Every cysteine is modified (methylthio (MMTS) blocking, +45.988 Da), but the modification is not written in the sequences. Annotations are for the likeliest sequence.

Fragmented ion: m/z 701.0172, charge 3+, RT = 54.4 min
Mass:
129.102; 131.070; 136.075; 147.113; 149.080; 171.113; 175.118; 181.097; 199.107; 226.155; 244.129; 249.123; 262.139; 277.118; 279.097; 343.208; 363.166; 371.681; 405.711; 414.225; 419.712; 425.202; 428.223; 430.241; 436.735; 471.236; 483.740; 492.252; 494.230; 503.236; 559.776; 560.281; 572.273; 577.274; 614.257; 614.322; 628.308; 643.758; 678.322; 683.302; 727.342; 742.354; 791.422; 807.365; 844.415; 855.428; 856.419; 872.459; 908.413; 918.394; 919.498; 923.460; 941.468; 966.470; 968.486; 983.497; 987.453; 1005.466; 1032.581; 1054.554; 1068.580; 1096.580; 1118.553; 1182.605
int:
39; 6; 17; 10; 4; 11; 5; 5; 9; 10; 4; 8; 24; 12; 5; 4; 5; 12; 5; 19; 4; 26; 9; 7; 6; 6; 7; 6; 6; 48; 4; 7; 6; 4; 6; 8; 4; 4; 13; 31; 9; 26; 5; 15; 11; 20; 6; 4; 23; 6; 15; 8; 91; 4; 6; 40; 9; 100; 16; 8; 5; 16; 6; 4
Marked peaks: y9 = 1005.466, y9-CH4SO = 941.468, y9^2 = 503.236, b9 = 983.497, b7 = 742.354, y8 = 908.413, b10 = 1096.580, b10-CH4SO = 1032.581, b9-CH4SO = 919.498, y7 = 807.365, y6 = 678.322, b7^2 = 371.681, int PT-CO = 171.113, y8-CH4SO = 844.415, b2 = 226.155, y9-H2O = 987.453, b8^2 = 428.223, int PT = 199.107, y6-CH4SO = 614.322, y10-CH4SO = 1054.554, y4 = 430.241, b9-NH3^2 = 483.740, y10 = 1118.553, b9^2 = 492.252, int PPGTM(+15.99)N = 614.257, y9-CH4SO^2 = 471.236, y9-H2O^2 = 494.230, int PT-H2O = 181.097, a10 = 1068.580, y1 = 175.118, b7-NH3^2 = 363.166, y5 = 577.274, b6 = 628.308, y3 = 343.208, b9-NH3 = 966.470, b8-NH3^2 = 419.712, y10^2 = 559.776, y11-CH4SO = 1182.605
Putative peptide: KPPGTM(+15.99)NLQIPTETM(+15.99)SPAR (confidence 99%)
Intensity explained: 66%; Protein: SH3 domain-containing protein (AXG93_909s1190, A0A176VEG8); Protein positions: 40-58; Observed mass: 2100.030 Da; Residues the ladder does not order: K1-P2, P3-M6, P17-A18

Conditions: The sample material stems from Marchantia polymorpha. Proteins were subjected to digestion with trypsin. Instrument: Orbitrap Exploris 480 (fragmentation by HCD).